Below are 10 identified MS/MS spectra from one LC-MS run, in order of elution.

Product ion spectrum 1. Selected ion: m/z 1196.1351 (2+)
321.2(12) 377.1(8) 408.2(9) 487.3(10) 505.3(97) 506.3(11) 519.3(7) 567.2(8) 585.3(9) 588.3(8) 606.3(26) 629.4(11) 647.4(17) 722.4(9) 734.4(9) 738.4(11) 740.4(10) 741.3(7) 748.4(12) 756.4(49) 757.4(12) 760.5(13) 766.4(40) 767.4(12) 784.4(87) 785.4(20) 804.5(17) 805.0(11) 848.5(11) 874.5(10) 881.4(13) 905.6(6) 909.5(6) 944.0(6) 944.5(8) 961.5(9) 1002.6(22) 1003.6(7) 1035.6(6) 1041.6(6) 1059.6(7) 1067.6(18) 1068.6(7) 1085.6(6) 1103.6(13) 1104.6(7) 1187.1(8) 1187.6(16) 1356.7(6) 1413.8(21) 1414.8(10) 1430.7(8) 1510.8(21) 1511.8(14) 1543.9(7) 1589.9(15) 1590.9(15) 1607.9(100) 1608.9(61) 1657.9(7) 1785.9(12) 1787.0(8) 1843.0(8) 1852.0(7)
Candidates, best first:
* AKSSTATHPPGPAVQLNKTPSSSK [confident]
Precursor error: +0.1 ppm
Share of listed intensity explained: 73%
Protein match: Ribosomal RNA processing protein 1 homolog B (RRP1B, Q14684)
Location: 659-682
Ion assignments: 321.2 is y3; 408.2 is y4; 505.3 is y5; 606.3 is y6; 734.4 is y7; 848.5 is y8; 1356.7 is y13; 1413.8 is y14; 1510.8 is y15; 1607.9 is y16; 804.5 is y16^2; 647.4 is b7; 784.4 is b8; 881.4 is b9; 1035.6 is b11; 1430.7 is b15; 1543.9 is b16; 1657.9 is b17; 1785.9 is b18; 944.0 is b19^2; 487.3 is y5-H2O; 588.3 is y6-H2O; 944.5 is y9-NH3; 1589.9 is y16-H2O; 629.4 is b7-H2O; 766.4 is b8-H2O; 756.4 is a8 or y15^2; 961.5 is y9 or b10-NH3; 1187.1 is precursor-H2O^2; 506.3 is y5 iso1; 785.4 is b8 iso1; 1414.8 is y14 iso1; 1511.8 is y15 iso1; 1608.9 is y16 iso1; 1787.0 is b18 iso1

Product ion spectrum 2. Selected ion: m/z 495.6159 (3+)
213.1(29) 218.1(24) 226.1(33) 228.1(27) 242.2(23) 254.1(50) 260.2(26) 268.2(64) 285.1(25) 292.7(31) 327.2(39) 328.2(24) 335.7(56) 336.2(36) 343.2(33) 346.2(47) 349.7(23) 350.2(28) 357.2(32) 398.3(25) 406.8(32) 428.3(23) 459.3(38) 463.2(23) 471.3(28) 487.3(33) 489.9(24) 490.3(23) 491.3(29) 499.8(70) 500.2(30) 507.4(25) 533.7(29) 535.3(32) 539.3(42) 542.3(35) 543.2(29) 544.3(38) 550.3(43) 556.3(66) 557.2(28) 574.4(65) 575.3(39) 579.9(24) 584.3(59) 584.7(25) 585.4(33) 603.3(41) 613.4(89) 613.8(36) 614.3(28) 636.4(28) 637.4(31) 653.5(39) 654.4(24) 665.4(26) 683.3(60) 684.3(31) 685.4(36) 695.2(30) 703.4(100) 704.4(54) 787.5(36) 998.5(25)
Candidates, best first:
* RKLHYNEGLNIK [confident]
Precursor error: -0.1 ppm
Share of listed intensity explained: 30%
Ion assignments: 260.2 is y2; 487.3 is y4; 544.3 is y5; 787.5 is y7; 665.4 is y11^2; 285.1 is b2; 398.3 is b3; 535.3 is b4; 349.7 is b5^2; 406.8 is b6^2; 471.3 is b7^2; 998.5 is b8; 499.8 is b8^2; 556.3 is b9^2; 613.4 is b10^2; 242.2 is y2-H2O; 507.4 is a4; 268.2 is b4^2 or b2-NH3; 489.9 is precursor-H2O^3

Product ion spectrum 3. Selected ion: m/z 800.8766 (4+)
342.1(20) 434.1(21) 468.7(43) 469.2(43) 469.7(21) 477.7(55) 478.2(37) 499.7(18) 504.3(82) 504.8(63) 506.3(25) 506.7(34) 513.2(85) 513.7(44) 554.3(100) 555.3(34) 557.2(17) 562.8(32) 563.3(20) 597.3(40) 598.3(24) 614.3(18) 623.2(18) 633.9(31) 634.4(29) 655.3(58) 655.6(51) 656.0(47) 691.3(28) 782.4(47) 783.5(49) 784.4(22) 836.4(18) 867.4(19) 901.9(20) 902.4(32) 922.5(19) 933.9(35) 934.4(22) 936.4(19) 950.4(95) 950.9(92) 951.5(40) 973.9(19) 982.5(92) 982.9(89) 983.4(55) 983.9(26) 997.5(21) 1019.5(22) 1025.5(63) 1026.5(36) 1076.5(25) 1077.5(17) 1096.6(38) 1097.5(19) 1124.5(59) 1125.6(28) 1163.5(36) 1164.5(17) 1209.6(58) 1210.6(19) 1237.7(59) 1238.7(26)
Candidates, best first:
* AHREMLESAVLPPEDM(+15.99)SQSGPSGSHPQGPR [fairly confident]
Precursor error: -0.1 ppm
Share of listed intensity explained: 40%
Protein match: Ribosomal RNA processing protein 1 homolog B (RRP1B, Q14684)
Location: 482-511
Ion assignments: 554.3 is y5; 691.3 is y6; 922.5 is y9; 1019.5 is y10; 1076.5 is y11; 1163.5 is y12; 933.9 is y18^2; 623.2 is y18^3; 982.5 is y19^2; 655.6 is y19^3; 867.4 is b7; 434.1 is b7^2; 477.7 is b8^2; 1025.5 is b9; 513.2 is b9^2; 562.8 is b10^2; 1237.7 is b11; 936.4 is b8-H2O; 997.5 is a9; 1124.5 is b10 or y22^2; 555.3 is y5 iso1; 1026.5 is b9 iso1; 1077.5 is y11 iso1; 1164.5 is y12 iso1; 1238.7 is b11 iso1

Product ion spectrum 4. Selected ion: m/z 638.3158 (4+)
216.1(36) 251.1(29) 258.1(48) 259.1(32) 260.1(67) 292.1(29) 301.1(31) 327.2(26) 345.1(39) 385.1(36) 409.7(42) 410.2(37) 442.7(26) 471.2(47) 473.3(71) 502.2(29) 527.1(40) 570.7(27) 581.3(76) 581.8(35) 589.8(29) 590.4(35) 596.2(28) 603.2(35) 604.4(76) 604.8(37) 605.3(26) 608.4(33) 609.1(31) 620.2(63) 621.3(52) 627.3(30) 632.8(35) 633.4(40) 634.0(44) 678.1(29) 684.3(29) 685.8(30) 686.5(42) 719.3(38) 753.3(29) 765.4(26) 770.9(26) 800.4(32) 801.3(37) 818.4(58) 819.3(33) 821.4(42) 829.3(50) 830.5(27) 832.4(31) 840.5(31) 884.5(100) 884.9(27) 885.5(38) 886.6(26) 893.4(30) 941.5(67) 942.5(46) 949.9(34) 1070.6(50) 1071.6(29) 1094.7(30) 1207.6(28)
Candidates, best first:
* SKEEYQQTWYHEGPNSLKVAR [confident]
Precursor error: +1.6 ppm
Share of listed intensity explained: 33%
Protein match: U4/U6 small nuclear ribonucleoprotein Prp4 (PRPF4, O43172)
Location: 158-178
Ion assignments: 473.3 is y4; 884.5 is y8; 442.7 is y8^2; 941.5 is y9; 1070.6 is y10; 1207.6 is y11; 604.4 is y11^2; 685.8 is y12^2; 829.3 is y14^2; 596.2 is y15^3; 216.1 is b2; 765.4 is b6; 327.2 is y3-H2O or b3-H2O; 345.1 is b3 or y3; 884.9 is y15-NH3^2 or y15-H2O^2; 893.4 is b7 or y15^2; 634.0 is precursor-H2O^4; 942.5 is y9 iso1; 1071.6 is y10 iso1

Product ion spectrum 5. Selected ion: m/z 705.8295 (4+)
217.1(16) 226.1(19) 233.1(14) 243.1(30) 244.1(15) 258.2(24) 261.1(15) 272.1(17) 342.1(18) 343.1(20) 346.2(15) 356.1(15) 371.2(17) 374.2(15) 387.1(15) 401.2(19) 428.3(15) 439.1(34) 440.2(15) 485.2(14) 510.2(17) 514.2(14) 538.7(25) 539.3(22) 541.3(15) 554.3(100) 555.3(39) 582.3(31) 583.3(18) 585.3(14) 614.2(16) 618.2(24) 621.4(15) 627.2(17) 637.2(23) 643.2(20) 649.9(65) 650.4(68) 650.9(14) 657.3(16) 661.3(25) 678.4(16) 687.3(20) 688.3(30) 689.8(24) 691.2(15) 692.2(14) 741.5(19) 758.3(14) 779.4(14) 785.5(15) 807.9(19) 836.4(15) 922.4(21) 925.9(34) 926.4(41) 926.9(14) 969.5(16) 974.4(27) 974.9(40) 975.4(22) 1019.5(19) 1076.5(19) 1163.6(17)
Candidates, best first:
* EMLESAVLPPEDMSQSGPSGSHPQGPR [confident]
Precursor error: +1.2 ppm
Share of listed intensity explained: 43%
Protein match: Ribosomal RNA processing protein 1 homolog B (RRP1B, Q14684)
Location: 485-511
Ion assignments: 272.1 is y2; 554.3 is y5; 691.2 is y6; 922.4 is y9; 1019.5 is y10; 1076.5 is y11; 1163.6 is y12; 582.3 is y12^2; 689.8 is y14^2; 926.4 is y18^2; 974.9 is y19^2; 650.4 is y19^3; 261.1 is b2; 374.2 is b3; 661.3 is b6; 439.1 is y4-H2O; 356.1 is b3-H2O; 485.2 is b4-H2O; 643.2 is b6-H2O; 233.1 is a2; 346.2 is a3 or y6^2; 555.3 is y5 iso1

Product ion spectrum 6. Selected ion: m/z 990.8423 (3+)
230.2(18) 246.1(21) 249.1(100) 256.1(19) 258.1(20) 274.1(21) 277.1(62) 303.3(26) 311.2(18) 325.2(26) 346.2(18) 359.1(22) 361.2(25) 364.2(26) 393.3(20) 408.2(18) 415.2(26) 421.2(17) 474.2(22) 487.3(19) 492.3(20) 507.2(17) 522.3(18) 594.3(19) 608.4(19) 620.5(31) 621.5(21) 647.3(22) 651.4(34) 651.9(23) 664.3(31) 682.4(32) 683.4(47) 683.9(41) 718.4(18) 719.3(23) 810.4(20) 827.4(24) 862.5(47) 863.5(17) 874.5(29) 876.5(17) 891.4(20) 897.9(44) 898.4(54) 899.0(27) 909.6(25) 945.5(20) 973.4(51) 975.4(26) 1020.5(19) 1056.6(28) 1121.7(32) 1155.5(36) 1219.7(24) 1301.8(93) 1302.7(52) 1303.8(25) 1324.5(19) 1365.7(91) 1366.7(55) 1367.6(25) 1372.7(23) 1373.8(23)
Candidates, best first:
* YLSSVSSQETQGGPLAPM(+15.99)TGTIEKVFVK [fairly confident]
Precursor error: -0.2 ppm
Share of listed intensity explained: 35%
Protein match: Methylcrotonoyl-CoA carboxylase subunit alpha, mitochondrial (MCCC1, Q96RQ3)
Location: 636-663
Ion assignments: 246.1 is y2; 393.3 is y3; 492.3 is y4; 620.5 is y5; 862.5 is y7; 1020.5 is y9; 1121.7 is y10; 1365.7 is y12; 683.4 is y12^2; 664.3 is y19^3; 277.1 is b2; 364.2 is b3; 1324.5 is b13; 346.2 is b3-H2O; 249.1 is a2; 522.3 is a5; 863.5 is y7 iso1; 1366.7 is y12 iso1

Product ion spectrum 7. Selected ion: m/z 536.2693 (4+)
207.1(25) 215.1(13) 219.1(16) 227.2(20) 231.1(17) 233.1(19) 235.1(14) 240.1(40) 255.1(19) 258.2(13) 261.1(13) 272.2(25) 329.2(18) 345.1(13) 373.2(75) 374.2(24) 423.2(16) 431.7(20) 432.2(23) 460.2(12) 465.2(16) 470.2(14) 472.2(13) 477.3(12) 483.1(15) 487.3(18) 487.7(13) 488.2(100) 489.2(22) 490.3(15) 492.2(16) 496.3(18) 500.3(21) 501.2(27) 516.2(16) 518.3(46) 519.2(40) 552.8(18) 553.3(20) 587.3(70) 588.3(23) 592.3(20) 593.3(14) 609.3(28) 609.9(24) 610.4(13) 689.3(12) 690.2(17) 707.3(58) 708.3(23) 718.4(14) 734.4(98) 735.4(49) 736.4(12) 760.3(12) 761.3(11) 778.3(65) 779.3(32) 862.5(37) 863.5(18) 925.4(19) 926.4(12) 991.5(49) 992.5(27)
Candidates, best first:
* KSFNDDAM(+15.99)LIEKFVDTPR [confident]
Precursor error: +0.8 ppm
Share of listed intensity explained: 60%
Protein match: Methylcrotonoyl-CoA carboxylase subunit alpha, mitochondrial (MCCC1, Q96RQ3)
Location: 237-254
Ion assignments: 272.2 is y2; 373.2 is y3; 488.2 is y4; 587.3 is y5; 734.4 is y6; 862.5 is y7; 431.7 is y7^2; 991.5 is y8; 496.3 is y8^2; 553.3 is y9^2; 609.3 is y10^2; 718.4 is y12^2; 477.3 is b4; 592.3 is b5; 707.3 is b6; 925.4 is b8; 255.1 is y2-NH3; 460.2 is b4-NH3; 689.3 is b6-H2O; 760.3 is b7-H2O; 470.2 is y4-H2O or b12^3; 778.3 is b7 or b13^2; 374.2 is y3 iso1; 489.2 is y4 iso1; 588.3 is y5 iso1; 708.3 is b6 iso1; 735.4 is y6 iso1; 863.5 is y7 iso1; 926.4 is b8 iso1; 992.5 is y8 iso1

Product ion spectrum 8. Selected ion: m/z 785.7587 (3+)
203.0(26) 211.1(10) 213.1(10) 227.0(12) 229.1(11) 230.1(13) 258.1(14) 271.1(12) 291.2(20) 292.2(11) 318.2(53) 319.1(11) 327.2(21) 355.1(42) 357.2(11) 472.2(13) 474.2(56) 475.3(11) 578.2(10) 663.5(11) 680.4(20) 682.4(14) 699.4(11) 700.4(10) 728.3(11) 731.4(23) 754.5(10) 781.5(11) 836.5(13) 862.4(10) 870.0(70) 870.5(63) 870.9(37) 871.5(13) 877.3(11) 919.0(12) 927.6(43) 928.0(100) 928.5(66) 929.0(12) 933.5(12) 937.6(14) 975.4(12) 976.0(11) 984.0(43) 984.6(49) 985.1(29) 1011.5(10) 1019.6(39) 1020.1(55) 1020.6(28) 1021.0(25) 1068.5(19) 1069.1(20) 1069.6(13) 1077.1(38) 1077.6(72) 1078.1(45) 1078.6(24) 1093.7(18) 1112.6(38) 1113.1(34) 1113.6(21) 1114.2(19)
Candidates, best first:
* MADALDNYVIRGVTHNIALLR [confident]
Precursor error: +0.6 ppm
Share of listed intensity explained: 30%
Protein match: Propionyl-CoA carboxylase alpha chain, mitochondrial (PCCA, P05165)
Location: 466-486
Ion assignments: 472.2 is y4; 699.4 is y6; 836.5 is y7; 937.6 is y8; 1093.7 is y10; 870.0 is y15^2; 927.6 is y16^2; 984.6 is y17^2; 1019.6 is y18^2; 680.4 is y18^3; 1077.1 is y19^2; 1112.6 is y20^2; 203.0 is b2; 318.2 is b3; 682.4 is y12^2 or y6-NH3; 731.4 is b7 or y13^2; 975.4 is b9-H2O or y17-H2O^2

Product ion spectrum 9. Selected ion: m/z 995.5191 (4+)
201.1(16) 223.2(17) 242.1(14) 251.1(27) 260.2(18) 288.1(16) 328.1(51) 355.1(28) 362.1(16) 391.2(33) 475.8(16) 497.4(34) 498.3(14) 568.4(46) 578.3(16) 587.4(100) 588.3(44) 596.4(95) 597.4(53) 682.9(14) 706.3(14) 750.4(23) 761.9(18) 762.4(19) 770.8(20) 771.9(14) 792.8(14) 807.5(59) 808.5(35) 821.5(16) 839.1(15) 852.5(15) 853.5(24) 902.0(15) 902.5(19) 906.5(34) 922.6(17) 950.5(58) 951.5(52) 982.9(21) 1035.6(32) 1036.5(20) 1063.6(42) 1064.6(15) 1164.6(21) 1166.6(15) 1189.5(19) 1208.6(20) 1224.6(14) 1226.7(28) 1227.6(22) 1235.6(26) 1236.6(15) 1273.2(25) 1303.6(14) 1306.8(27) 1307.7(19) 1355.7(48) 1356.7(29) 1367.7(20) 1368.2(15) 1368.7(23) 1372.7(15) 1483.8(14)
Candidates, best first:
* RILNVPQELYEKGYVKDVDDGLQAAEEVGYPVMIK [confident]
Precursor error: +0.6 ppm
Share of listed intensity explained: 64%
Protein match: Acetyl-CoA carboxylase 1 (ACACA, Q13085)
Location: 277-311
Ion assignments: 260.2 is y2; 391.2 is y3; 587.4 is y5; 750.4 is y6; 807.5 is y7; 906.5 is y8; 1035.6 is y9; 1164.6 is y10; 1235.6 is y11; 1306.8 is y12; 497.4 is b4; 596.4 is b5; 821.5 is b7; 950.5 is b8; 475.8 is b8^2; 1063.6 is b9; 1226.7 is b10; 1355.7 is b11; 1483.8 is b12; 770.8 is b13^2; 852.5 is b14^2; 902.0 is b15^2; 682.9 is b17^3; 1273.2 is b22^2; 1372.7 is b24^2; 1303.6 is y24-H2O^2; 1368.2 is y25-H2O^2; 922.6 is a8; 498.3 is b4 iso1; 588.3 is y5 iso1; 808.5 is y7 iso1; 1036.5 is y9 iso1; 1064.6 is b9 iso1; 1227.6 is b10 iso1; 1236.6 is y11 iso1; 1307.7 is y12 iso1; 1356.7 is b11 iso1

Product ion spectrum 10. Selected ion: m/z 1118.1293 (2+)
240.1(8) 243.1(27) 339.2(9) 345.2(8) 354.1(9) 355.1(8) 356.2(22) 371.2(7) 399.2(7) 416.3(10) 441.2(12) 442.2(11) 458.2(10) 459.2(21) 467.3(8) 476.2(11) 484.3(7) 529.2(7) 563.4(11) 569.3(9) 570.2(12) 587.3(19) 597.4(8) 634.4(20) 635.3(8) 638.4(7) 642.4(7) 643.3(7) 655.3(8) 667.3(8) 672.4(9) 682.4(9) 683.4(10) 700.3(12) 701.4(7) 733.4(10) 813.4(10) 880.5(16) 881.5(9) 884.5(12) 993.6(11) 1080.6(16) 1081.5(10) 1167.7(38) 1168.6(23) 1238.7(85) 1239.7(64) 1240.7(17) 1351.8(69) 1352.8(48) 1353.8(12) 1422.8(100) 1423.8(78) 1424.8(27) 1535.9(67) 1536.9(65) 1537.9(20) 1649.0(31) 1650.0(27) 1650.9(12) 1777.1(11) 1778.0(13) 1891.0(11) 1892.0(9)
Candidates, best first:
* SEKNQLLAIASSLFVAFQLR [confident]
Precursor error: +0.8 ppm
Share of listed intensity explained: 79%
Protein match: Propionyl-CoA carboxylase alpha chain, mitochondrial (PCCA, P05165)
Location: 520-539
Ion assignments: 416.3 is y3; 563.4 is y4; 634.4 is y5; 733.4 is y6; 880.5 is y7; 993.6 is y8; 1080.6 is y9; 1167.7 is y10; 1238.7 is y11; 1351.8 is y12; 1422.8 is y13; 1535.9 is y14; 1649.0 is y15; 1777.1 is y16; 1891.0 is y17; 345.2 is b3; 459.2 is b4; 587.3 is b5; 700.3 is b6; 813.4 is b7; 884.5 is b8; 399.2 is y3-NH3; 667.3 is y12-H2O^2; 441.2 is b4-H2O; 569.3 is b5-H2O; 570.2 is b5-NH3; 682.4 is b6-H2O; 683.4 is b6-NH3; 672.4 is a6; 635.3 is y5 iso1; 701.4 is b6 iso1; 881.5 is y7 iso1; 1081.5 is y9 iso1; 1168.6 is y10 iso1; 1239.7 is y11 iso1; 1352.8 is y12 iso1; 1423.8 is y13 iso1; 1536.9 is y14 iso1; 1650.0 is y15 iso1; 1778.0 is y16 iso1; 1892.0 is y17 iso1

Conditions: Sample species: Homo sapiens. Conditions of this sample: strain: HEK293A; material: cells; genotype: co-transfected NTD-RRP1B and CTD-PP1g split TurboID; treatment: biotin labeling; time: 4 h biotin labeling; extract: streptavidin affinity purification, on-bead digestion. The digesting enzyme was trypsin. Fragmentation by HCD; spectra measured on LTQ Orbitrap. Fragments were measured at unit resolution, so match them within 0.5 m/z.